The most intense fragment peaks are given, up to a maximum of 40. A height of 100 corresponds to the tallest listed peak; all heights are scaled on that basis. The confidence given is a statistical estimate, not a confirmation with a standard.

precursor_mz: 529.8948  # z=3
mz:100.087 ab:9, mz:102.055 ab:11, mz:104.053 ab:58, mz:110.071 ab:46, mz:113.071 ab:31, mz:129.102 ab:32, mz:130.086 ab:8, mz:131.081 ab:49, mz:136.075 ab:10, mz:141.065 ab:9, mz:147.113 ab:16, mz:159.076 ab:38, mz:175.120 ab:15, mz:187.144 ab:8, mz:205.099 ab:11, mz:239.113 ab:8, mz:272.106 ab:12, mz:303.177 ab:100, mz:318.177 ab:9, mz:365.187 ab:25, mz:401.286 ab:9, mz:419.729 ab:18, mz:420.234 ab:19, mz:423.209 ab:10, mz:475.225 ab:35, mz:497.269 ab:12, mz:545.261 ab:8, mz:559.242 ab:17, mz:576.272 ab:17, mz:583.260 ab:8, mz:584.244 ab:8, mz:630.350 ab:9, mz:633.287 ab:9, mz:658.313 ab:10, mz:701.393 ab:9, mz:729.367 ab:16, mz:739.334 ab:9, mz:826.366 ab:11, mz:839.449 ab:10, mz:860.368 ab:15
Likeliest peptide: GTM(ox)TTTH(ox)SYTGDQR, 65%; else none of these, 35%
Peaks accounted for:
104.05  imm(M)
110.07  imm(H)
131.08  a2
136.08  imm(Y)
141.07  b2-H2O
159.08  b2
175.12  y1
303.18  y2
475.23  y4
559.24  y5-NH3
576.27  y5
739.33  y6
826.37  y7

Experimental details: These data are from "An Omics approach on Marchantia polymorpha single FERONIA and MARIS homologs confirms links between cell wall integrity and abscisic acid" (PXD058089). The sample was prepared from Marchantia polymorpha. Experimental condition: run type: fraction series; material: thallus with rhizoids; pooled conditions: Tak-1, Tak-2, Mpfer-1, Mpmri-1; extract: strong cation exchange fractionation; fraction: SCX fraction 8. Peptides were produced with trypsin as the protease. For these measurements the instrument was Q Exactive Plus and fragmentation was done by HCD.